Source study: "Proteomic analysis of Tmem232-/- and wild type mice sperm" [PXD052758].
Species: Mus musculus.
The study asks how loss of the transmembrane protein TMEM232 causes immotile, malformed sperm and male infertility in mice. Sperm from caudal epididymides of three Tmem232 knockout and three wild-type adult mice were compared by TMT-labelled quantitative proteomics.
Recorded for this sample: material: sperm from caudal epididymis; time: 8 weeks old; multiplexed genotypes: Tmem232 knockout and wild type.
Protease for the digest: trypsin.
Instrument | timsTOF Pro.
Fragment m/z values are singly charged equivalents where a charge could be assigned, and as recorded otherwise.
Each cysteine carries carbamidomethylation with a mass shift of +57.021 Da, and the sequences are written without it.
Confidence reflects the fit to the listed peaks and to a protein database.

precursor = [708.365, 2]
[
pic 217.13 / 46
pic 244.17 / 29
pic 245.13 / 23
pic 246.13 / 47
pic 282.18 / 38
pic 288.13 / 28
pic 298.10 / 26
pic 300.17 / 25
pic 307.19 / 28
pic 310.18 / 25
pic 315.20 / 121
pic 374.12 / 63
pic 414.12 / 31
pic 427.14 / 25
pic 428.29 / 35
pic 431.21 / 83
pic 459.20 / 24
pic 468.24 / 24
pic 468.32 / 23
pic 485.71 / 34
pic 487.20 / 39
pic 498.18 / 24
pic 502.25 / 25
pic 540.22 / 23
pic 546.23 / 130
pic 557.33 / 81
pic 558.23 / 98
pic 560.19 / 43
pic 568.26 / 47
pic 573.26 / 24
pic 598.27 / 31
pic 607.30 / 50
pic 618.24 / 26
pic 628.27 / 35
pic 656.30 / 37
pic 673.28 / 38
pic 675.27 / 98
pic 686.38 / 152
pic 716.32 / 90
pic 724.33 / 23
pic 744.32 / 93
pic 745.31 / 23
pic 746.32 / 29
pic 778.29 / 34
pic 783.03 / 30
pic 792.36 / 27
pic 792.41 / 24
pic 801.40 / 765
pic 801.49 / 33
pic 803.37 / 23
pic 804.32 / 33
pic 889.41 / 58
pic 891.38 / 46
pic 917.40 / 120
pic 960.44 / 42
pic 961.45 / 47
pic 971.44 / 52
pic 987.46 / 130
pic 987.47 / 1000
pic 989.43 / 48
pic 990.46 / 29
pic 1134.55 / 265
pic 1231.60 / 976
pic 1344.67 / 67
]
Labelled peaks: 217.13 internal PF-CO, 244.17 y2, 245.13 internal PF, 282.18 b3, 315.20 y3, 374.12 internal N[+0.9840]EE, 428.29 y4, 431.21 internal PFW, 487.20 internal N[+0.9840]EEI, 546.23 internal PFWN[+0.9840], 557.33 y5, 607.30 y10-H2O^2+, 675.27 internal PFWN[+0.9840]E, 686.38 y6, 801.40 y7, 804.32 internal PFWN[+0.9840]EE, 987.47 y8, 1134.55 y9, 1231.60 y10, 1344.67 y11
ID: ALPFWN[+0.9840]EEIAPK, 99%
Modifications: deamidation on N6
Formula: C68H98N14O19
Theoretical neutral mass: 1414.7133 Da
Share of listed intensity explained: 70%
Backbone bonds with an ion: 10 of 11
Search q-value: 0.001
Protein: Phosphoglycerate mutase 2 (Pgam2, O70250)
Residues: 163-174
Observed mass: 1414.715 Da
Order not fixed by the main ion series: P11-K12